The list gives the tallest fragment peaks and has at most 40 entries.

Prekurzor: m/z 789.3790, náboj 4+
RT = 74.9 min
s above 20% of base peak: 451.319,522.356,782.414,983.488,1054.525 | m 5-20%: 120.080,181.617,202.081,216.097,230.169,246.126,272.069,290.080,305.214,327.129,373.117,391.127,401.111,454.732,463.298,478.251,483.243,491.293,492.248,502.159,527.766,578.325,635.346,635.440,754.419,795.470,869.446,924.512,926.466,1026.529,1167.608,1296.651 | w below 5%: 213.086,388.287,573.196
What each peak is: 451.319 [y1 +K(+304.21)] | 522.356 [y2 +A] | 635.440 [y3 +I] | 795.470 [y4 +C(+57.02)] | 924.512 [y5 +E] | 491.293 [b1 +(+304.21)-W] | 578.325 [b2 +S] | 635.346 [b3 +G] | 782.414 [b4 +F] | 869.446 [b5 +S] | 926.466 [b6 +G] | 983.488 [b7 +G] | 1054.525 [b8 +A] | 1167.608 [b9 +I] | 1296.651 [b10 +E] | 463.298 [a1] | 754.419 [a4] | 1026.529 [a8] | 202.081 [internal SGG] | 216.097 [internal NT] | 272.069 [internal EC(+57.02)-H2O] | 290.080 [internal EC(+57.02)] | 373.117 [internal C(+57.02)ET-H2O] | 391.127 [internal C(+57.02)ET] | 120.080 [F immonium] | 305.214 [whole tag]
Putative IDs:
1. (+304.21)-WSGFSGGAIEC(+57.02)ETAENTEEC(+57.02)IAK(+304.21) (0.99)
PTMs: a TMTpro tag on the N-terminus, carbamidomethylation on C11, carbamidomethylation on C20 and a TMTpro tag on K23
Chemical formula: C122[13C]14H210N30[15N]4O47S2
Share of listed intensity explained: 81%
Backbone bonds with an ion: 15 of 22
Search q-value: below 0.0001
From protein: Serotransferrin (TF, Q29443)
Observed mass: 3153.487 Da

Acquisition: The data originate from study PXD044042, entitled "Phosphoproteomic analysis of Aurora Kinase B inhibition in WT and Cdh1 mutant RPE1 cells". Species sampled: Homo sapiens. Experimental condition: strain: RPE1; material: cells; tmt mix: wild type and Cdh1 mutant, barasertib and untreated. Cleaved with trypsin. Spectra were recorded on Orbitrap Eclipse using HCD fragmentation.